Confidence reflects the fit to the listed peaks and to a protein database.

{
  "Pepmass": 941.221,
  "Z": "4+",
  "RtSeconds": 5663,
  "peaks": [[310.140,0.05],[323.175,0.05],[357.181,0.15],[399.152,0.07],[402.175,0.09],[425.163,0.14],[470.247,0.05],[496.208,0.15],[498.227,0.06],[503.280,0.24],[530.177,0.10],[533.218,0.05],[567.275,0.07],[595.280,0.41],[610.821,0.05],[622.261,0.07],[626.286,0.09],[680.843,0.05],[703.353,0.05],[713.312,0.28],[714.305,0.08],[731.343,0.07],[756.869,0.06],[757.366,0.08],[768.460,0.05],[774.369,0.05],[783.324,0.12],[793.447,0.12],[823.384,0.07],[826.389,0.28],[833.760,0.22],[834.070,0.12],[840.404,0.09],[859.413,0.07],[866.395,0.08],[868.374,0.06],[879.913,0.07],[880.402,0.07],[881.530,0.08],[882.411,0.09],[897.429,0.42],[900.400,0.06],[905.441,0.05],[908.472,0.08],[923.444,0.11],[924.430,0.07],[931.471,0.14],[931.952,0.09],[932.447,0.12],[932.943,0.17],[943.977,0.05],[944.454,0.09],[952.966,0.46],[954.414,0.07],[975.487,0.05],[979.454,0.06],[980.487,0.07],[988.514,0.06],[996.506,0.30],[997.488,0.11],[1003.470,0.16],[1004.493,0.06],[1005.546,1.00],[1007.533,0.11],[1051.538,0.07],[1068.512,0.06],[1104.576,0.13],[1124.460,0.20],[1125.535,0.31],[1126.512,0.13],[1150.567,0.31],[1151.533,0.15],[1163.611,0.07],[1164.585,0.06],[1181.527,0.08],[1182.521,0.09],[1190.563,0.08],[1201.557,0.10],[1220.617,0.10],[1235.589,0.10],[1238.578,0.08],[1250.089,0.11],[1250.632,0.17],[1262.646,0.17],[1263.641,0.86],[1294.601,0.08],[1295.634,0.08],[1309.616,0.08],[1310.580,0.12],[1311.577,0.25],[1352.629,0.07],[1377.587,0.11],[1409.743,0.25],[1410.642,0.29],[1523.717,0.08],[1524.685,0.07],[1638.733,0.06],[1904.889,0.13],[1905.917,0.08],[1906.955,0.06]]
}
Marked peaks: int(PPD) at 310.140; int(PDDA) at 399.152; int(THY) at 402.175; int(PPDDA) at 496.208; y8(2+) at 503.280; int(PSDDD) at 530.177; b12(2+) at 680.843; b7 at 703.353; y6 at 793.447; b8-NH3 at 823.384; b8 at 840.404; b16(2+) at 879.913; y7 at 908.472; y17-H2O(2+) at 943.977; y17-NH3(2+) at 944.454; y17(2+) at 952.966; y8-NH3 at 988.514; b9 at 1003.470; y8 at 1005.546; y22(2+) at 1201.557; y33(3+) at 1235.589; y23(2+) at 1250.089; b11 at 1263.641; y17 at 1904.889
Rank 1: GTNVMVTHYFLPPDDAVPSDDDLGTVPDYNQLKK 90%
Modifications: none; Chemical formula: C167H253N41O56S; Monoisotopic mass: 3760.7931 Da; Cleavages seen: 11 of 33; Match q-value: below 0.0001; Source protein: Host cell factor 1 (HCFC1, P51610); Position in protein: 1820-1853; Species: Homo sapiens; Order not fixed by the main ion series: T2-T7, F10-L11, P13-A16, P18-V26, Y29-K34

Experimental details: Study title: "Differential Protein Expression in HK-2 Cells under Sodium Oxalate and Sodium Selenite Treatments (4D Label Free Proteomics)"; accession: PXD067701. This one is from Homo sapiens. Recorded for this sample: strain: HK-2; material: cells. Digestion: trypsin. Instrument used: Q Exactive. Fragmentation used: HCD.